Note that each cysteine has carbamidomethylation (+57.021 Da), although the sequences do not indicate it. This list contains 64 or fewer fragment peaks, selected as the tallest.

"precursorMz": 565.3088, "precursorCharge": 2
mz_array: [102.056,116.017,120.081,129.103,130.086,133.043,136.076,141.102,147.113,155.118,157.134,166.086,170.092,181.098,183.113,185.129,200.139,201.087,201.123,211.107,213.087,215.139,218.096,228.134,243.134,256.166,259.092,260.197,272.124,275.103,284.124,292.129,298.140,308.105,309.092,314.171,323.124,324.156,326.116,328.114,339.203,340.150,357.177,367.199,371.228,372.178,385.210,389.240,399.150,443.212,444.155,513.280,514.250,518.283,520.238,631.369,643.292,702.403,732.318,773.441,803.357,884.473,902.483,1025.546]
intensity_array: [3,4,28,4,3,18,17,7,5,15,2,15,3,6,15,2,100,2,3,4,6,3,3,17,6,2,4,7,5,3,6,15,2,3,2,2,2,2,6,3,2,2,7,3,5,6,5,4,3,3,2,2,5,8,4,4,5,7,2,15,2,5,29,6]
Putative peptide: NIEAAIEELK
Confidence in the match: firm
PTMs: none | Chemical formula: C49H84N12O18 | Calculated monoisotopic mass: 1128.6027 Da | Error: +0.3 ppm | Explained intensity: 55% | Bonds covered: 8 of 9 | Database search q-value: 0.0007 | Order not fixed by the main ion series: N1-I2
Annotation:
y(1)	147.113
y(2)	260.197
y(3)	389.240
y(4)	518.283
y(5)	631.369
y(6)	702.403
y(7)	773.441
y(8)	902.483
b(2)	228.134
b(3)	357.177
y(1)-H2O	129.103
y(1)-NH3	130.086
y(3)-H2O	371.228
y(8)-H2O	884.473
b(2)-NH3	211.107
b(3)-NH3	340.150
a(2)	200.139
internal AI-CO	157.134
internal AI	185.129
internal EA	201.087
internal IE-CO	215.139
internal IE	243.134
internal AAI	256.166
internal EE	259.092
internal EAA	272.124
internal IEA	314.171
internal IEE	372.178
internal IEAA	385.210
internal AIEE	443.212
imm(E)	102.056

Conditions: The digest was prepared with trypsin. Note that the data were acquired on Q Exactive HF with HCD fragmentation.